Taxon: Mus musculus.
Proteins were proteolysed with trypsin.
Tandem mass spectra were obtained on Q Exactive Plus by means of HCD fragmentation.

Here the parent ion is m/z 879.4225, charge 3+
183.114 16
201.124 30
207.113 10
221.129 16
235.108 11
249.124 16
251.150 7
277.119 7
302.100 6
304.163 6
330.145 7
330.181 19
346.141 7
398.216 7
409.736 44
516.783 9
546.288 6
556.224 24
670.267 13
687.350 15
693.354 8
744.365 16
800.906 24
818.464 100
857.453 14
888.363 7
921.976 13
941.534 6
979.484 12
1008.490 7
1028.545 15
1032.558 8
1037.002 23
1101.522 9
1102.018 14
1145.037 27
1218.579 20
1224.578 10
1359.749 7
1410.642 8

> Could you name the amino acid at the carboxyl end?
That is arginine (R).

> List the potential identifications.
* VTFSEDDEIINPEDVDPSVGRFR [very strong]

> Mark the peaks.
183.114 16 b2-H2O+
201.124 30 b2+
207.113 10 FS-CO internal
221.129 16 TF-CO internal
235.108 11 FS internal
249.124 16 TF internal
251.150 7 n/a
277.119 7 n/a
302.100 6 n/a
304.163 6 n/a
330.145 7 n/a
330.181 19 b3-H2O+
346.141 7 n/a
398.216 7 n/a
409.736 44 y7++
516.783 9 y9++
546.288 6 n/a
556.224 24 PEDVD internal
670.267 13 n/a
687.350 15 y12++
693.354 8 n/a
744.365 16 y13++
800.906 24 y14++
818.464 100 y7+
857.453 14 y15++
888.363 7 n/a
921.976 13 y16++
941.534 6 n/a
979.484 12 y17++
1008.490 7 n/a
1028.545 15 n/a
1032.558 8 y9+
1037.002 23 y18++
1101.522 9 y19++
1102.018 14 y19++ 13C
1145.037 27 y20++
1218.579 20 y21++
1224.578 10 n/a
1359.749 7 n/a
1410.642 8 n/a

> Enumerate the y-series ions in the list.
y7, y9, y12, y13, y14, y15, y16, y17, y18, y19, y20 and y21.

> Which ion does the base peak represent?
The identity of the m/z 818.464 peak is y7+: the last 7 residues (PSVGRFR), charge 1+.

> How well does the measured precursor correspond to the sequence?
Compared with the calculated m/z (879.4207), the error amounts to +2.1 ppm.